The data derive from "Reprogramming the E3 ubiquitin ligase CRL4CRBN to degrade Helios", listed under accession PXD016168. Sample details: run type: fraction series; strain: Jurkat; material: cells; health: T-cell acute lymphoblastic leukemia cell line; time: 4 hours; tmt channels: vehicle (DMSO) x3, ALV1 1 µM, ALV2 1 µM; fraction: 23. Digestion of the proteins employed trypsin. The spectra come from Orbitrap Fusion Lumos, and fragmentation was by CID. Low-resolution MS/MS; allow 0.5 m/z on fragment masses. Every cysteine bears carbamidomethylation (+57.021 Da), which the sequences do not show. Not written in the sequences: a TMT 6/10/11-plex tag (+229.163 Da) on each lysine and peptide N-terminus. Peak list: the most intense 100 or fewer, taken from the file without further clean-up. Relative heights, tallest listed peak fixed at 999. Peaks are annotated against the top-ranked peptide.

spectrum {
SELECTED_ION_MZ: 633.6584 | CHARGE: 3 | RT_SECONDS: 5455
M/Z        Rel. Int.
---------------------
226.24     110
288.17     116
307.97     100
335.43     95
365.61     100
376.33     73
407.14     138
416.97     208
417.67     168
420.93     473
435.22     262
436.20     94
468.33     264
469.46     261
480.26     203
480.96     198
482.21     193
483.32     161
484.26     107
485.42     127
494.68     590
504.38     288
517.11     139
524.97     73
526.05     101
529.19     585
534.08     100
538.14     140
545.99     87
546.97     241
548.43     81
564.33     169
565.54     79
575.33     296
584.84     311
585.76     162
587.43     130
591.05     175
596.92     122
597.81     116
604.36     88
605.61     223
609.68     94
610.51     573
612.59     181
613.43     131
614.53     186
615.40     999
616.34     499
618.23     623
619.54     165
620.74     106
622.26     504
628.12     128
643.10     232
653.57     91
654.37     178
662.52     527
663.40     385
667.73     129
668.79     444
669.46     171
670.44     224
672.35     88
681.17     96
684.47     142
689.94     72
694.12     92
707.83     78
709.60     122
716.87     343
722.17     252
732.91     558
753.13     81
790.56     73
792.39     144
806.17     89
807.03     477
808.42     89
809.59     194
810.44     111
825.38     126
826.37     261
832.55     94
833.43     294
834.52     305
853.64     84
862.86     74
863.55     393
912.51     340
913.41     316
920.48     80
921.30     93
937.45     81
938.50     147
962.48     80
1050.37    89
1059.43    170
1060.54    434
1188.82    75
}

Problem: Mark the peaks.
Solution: y4 (504.38); y5 +A (575.33); y6 +S (662.52); y7 +Y (825.38); y8 +S (912.51); y11++ +PQF (643.10); b2 +TH (468.33); b3 +F (615.40); b5++ +PQ (420.93); b8++ +FSY (619.54); b13+++ (584.84); b8-H2O++ (610.51); b11-H2O++ (732.91); a3 (587.43); a4 (684.47); b3 isotope (616.34)

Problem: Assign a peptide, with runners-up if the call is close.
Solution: THFPQFSYSASIRE
Est. probability: 0.99

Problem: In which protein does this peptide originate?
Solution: RAC-beta serine/threonine-protein kinase (AKT2, P31751), residues 468 to 481.

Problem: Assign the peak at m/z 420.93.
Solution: mz=420.93; ion=b5++; description=the first 5 residues (THFPQ), charge 2+

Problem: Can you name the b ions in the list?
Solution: b2, b3, b5, b8 and b13.